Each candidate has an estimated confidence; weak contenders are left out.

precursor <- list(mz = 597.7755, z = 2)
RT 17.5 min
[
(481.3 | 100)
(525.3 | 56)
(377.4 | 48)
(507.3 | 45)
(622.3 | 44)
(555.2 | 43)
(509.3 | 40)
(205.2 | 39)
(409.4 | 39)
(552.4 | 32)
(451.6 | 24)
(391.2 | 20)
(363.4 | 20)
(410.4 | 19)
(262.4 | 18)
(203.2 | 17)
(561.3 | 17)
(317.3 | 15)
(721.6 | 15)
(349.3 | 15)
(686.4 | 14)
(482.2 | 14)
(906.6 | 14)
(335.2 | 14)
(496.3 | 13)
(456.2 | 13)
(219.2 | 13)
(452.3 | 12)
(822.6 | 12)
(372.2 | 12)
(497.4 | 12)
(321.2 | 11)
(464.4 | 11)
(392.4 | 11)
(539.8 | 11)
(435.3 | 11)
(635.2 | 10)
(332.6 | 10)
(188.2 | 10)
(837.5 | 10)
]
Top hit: [+42.0106]-SNETVIC[+57.0215]SSR
Probability correct: 99%
Other possibilities: none in contention
Elemental formula: C46H79N15O20S
Monoisotopic mass: 1193.5347 Da
Matched intensity: 19%
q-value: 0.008
Annotated peaks: [(262.4, "y2"), (349.3, "y3"), (456.2, "b4-18"), (509.3, "y4"), (622.3, "y5"), (686.4, "b6"), (721.6, "y6"), (822.6, "y7")]

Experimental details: Sample: Rattus rattus. Digestion protease: trypsin. Which instrument and fragmentation? LTQ Orbitrap Velos and CID. Fragments were measured at unit resolution, so match them within 0.5 m/z.